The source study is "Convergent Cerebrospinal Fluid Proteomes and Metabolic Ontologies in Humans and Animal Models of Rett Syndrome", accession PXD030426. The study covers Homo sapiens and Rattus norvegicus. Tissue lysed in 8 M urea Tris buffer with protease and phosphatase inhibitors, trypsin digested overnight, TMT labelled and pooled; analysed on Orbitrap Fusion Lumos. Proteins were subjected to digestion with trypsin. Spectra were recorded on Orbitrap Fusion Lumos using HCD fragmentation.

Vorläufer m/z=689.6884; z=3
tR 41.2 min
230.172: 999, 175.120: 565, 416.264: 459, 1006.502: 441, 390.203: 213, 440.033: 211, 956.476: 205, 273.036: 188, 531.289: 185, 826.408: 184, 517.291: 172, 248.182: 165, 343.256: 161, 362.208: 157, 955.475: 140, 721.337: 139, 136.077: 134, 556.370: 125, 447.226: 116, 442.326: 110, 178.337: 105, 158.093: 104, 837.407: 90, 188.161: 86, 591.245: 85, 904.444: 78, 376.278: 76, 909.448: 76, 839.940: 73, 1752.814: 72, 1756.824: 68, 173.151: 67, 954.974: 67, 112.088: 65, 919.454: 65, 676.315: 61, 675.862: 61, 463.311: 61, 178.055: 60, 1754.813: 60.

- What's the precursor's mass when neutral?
  2066.043 Da; that is (m/z − 1.00728) times 3.

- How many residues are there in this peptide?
  14 amino acid residues.

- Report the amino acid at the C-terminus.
  That is arginine (R).

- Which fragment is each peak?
  y1 +R at 175.120; y3 +QI at 416.264; y4 +D at 531.289; y8 at 909.448; y9 +P at 1006.502; b1 +(tmt)-C(cam) at 390.203; b2 +G at 447.226; b11(2+) at 826.408; y1-NH3 at 158.093; a1 at 362.208; PGYTGD internal at 591.245; Imm-R-NH3 at 112.088; Imm-Y at 136.077; whole tag at 230.172

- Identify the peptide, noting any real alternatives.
  (tmt)-C(cam)GPC(cam)K(tmt)PGYTGDQIR
How sure: 99%

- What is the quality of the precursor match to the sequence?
  The calculated m/z is 689.6887, so the error is -0.5 ppm.